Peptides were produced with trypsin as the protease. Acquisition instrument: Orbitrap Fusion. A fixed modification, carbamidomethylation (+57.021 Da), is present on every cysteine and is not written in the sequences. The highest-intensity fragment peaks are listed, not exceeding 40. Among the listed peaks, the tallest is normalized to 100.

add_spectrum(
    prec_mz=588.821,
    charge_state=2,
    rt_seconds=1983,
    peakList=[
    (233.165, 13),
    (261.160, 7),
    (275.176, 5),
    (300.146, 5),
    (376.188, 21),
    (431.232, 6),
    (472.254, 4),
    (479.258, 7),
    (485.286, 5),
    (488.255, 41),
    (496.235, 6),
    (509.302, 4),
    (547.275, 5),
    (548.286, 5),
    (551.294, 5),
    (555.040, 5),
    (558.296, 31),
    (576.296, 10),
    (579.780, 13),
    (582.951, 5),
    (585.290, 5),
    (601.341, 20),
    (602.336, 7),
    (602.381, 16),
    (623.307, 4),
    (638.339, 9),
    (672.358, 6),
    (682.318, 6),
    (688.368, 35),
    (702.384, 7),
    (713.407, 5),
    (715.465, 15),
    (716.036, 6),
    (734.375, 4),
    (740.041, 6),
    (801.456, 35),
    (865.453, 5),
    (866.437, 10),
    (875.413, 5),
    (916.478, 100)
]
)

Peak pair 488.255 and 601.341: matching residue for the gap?
The gap equals 113.086 and corresponds to leucine or isoleucine (L/I), which has a residue mass of 113.084.

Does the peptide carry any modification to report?
None to report.

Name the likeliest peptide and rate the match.
FIDLSIGQQR
Posterior probability: 99%
Close rivals: none

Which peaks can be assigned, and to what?
431.232 -> y3, 488.255 -> y4, 601.341 -> y5, 688.368 -> y6, 801.456 -> y7, 916.478 -> y8, 261.160 -> b2, 376.188 -> b3, 576.296 -> b5, 558.296 -> b5-18, 233.165 -> a2

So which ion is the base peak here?
m/z 916.478 = y8; the last 8 residues (DLSIGQQR), charge 1+.